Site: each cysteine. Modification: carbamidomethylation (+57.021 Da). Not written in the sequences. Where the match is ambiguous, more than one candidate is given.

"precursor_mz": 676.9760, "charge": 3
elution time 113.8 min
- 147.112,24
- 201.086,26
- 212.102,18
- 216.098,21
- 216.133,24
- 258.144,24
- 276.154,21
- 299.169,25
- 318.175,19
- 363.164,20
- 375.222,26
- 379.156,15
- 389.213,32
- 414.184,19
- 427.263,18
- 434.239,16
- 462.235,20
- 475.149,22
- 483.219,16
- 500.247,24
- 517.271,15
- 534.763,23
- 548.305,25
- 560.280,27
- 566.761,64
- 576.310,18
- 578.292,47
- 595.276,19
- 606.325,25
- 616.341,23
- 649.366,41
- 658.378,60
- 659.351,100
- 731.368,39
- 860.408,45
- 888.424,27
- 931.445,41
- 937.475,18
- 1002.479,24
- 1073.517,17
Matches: {"TNGNASPNAEAAAEDVQANGK": "near certain"}
Modifications: none | Error: -4.1 ppm | Matched intensity: 32% | Protein match: Myristoylated alanine-rich C-kinase substrate (marcksb, F6NXD5) | Organism: Danio rerio | Measured neutral mass: 2027.906 Da
Annotation: 860.408 [y8], 931.445 [y9], 731.368 [y7], 389.213 [y4], 299.169 [internal VQA], 500.247 [y5-NH3], 147.112 [y1], 1002.479 [y10], 616.341 [y6], 216.098 [b2], 318.175 [y3], 1073.517 [y11], 483.219 [internal PNAEA], 517.271 [y5]

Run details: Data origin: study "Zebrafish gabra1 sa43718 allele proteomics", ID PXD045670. The biological material was derived from Danio rerio. Proteolytic enzyme: trypsin. Instrument | Q Exactive.